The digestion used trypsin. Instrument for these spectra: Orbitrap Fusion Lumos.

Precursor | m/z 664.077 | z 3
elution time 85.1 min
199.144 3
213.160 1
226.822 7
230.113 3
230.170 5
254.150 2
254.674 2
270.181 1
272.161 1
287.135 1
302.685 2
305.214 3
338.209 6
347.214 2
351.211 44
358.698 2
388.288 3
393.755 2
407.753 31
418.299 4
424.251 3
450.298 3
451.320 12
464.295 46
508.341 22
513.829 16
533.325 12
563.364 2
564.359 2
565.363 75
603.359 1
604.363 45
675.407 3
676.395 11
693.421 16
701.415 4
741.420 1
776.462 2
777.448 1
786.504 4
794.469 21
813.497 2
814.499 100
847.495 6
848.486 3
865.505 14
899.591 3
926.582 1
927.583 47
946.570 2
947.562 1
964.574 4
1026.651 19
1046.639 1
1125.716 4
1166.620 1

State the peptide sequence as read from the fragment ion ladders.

Charge 3+ and m/z 664.077 put the neutral mass of the precursor at 1989.209 Da.

The y ladder begins at 19.018 (water plus a proton) and is read from the C-terminus:
y1 451.320: +432.302 = K(+304.21)
y2 508.341: +57.021 = G
y3 565.363: +57.022 = G
y4 693.421: +128.058 = Q
y5 794.469: +101.048 = T
y6 865.505: +71.036 = A
y7 964.574: +99.069 = V
How far from the last y ion to MH+? 1025.64 = a gap, not read here

b series read N-terminus first; origin at a proton (1.007):
b1 418.299: +417.292 = L/I with the terminal +304.21
b2 533.325: +115.026 = D
b3 604.363: +71.038 = A
b4 701.415: +97.052 = P
b5 814.499: +113.084 = L/I
b6 927.583: +113.084 = L/I
b7 1026.651: +99.068 = V
b8 1125.716: +99.065 = V

The matched peptide is [TMTpro]-LDAPLIVVATQGGK[TMTpro], calculated mass 1989.212 Da. The steps do not tell L from I, so the letters chosen there are not shown by the ladders.

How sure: 0.99
Labelled peaks: 451.320 y1; 508.341 y2; 254.674 y2++; 565.363 y3; 693.421 y4; 347.214 y4++; 794.469 y5; 865.505 y6; 964.574 y7; 418.299 b1; 533.325 b2; 604.363 b3; 701.415 b4; 814.499 b5; 927.583 b6; 1026.651 b7; 1125.716 b8; 675.407 y4-H2O; 676.395 y4-NH3; 776.462 y5-H2O; 777.448 y5-NH3; 847.495 y6-H2O; 848.486 y6-NH3; 424.251 y6-H2O++; 946.570 y7-H2O; 786.504 a5; 899.591 a6; 199.144 VV internal; 213.160 IV internal; 230.113 TQ internal; 254.150 VAT-H2O internal; 270.181 VVA internal; 272.161 VAT internal; 287.135 TQG internal; 305.214 whole tag